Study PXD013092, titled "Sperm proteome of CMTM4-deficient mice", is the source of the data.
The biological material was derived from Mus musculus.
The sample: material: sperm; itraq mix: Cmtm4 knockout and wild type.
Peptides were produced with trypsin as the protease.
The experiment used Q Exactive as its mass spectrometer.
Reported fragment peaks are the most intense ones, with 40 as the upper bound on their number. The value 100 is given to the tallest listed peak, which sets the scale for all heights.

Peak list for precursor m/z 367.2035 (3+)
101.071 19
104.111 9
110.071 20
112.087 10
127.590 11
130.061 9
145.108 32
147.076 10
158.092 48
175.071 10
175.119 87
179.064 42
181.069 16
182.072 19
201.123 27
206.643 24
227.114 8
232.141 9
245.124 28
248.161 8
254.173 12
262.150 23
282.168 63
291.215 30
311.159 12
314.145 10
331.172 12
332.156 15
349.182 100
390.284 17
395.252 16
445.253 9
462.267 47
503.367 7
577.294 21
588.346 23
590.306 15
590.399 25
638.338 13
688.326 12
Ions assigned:
175.119,y_1 +R
262.150,y_2 +S
349.182,y_3 +S
462.267,y_4 +L
577.294,y_5 +D
282.168,b_1 +[+144.1021]-H
395.252,b_2 +L
638.338,b_4 +QD
158.092,y_1-NH3
245.124,y_2-NH3
331.172,y_3-H2O
332.156,y_3-NH3
688.326,y_6-NH3
311.159,b_4-NH3++
254.173,a_1
147.076,int SS-CO
175.071,int SS
201.123,int LS
101.071,immonium Q
110.071,immonium H
112.087,immonium R-NH3
145.108,intact tag
Match: [+144.1021]-HLQDLSSR
Conf.: firm
Other contenders: none
PTMs: an iTRAQ 4-plex tag on the N-terminus | Molecular formula: C43[13C]3H78N15[15N]O15 | Monoisotopic mass: 1098.5904 Da | Error: -1.5 ppm | Share of listed intensity explained: 69% | Cleavages seen: 7 of 7 | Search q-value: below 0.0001 | Protein: Alpha-2-macroglobulin receptor-associated protein (Lrpap1, P55302) | Position in protein: 344-351 | Species: Mus musculus | Observed mass: 1098.589 Da | Residues whose order the peaks leave open: none